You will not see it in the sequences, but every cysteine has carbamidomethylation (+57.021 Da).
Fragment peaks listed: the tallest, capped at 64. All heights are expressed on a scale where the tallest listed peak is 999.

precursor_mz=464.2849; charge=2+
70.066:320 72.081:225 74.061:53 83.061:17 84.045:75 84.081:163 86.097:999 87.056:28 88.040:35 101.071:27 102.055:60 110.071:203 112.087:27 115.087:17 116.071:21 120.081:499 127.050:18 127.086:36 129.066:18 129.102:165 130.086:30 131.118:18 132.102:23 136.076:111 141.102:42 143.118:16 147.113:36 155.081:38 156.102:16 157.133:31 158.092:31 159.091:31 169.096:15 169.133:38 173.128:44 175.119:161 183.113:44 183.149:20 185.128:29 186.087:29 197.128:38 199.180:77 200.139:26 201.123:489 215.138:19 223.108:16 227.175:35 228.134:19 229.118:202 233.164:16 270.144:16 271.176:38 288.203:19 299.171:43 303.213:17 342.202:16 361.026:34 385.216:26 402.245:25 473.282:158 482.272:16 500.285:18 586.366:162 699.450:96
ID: DLLLANLR, almost certain
Elemental formula: C41H74N12O12
Matched intensity: 52%
Bond coverage: 6 of 7
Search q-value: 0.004
Measured neutral mass: 926.555 Da
Order not fixed by the main ion series: D1-L2
Marked peaks:
- y1, 175.119
- y2, 288.203
- y3, 402.245
- y4, 473.282
- y5, 586.366
- y6, 699.450
- b2, 229.118
- b3, 342.202
- y1-NH3, 158.092
- y2-NH3, 271.176
- y3-NH3, 385.216
- a1, 88.040
- a2, 201.123
- LA-CO internal, 157.133
- LA internal, 185.128
- AN internal, 186.087
- LL-CO internal, 199.180
- NL-CO internal, 200.139
- LL internal, 227.175
- NL internal, 228.134
- LAN internal, 299.171
- imm. L/I, 86.097
- imm. N, 87.056
- imm. R-NH3, 112.087

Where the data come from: Digestion enzyme: trypsin. Frag. method: HCD.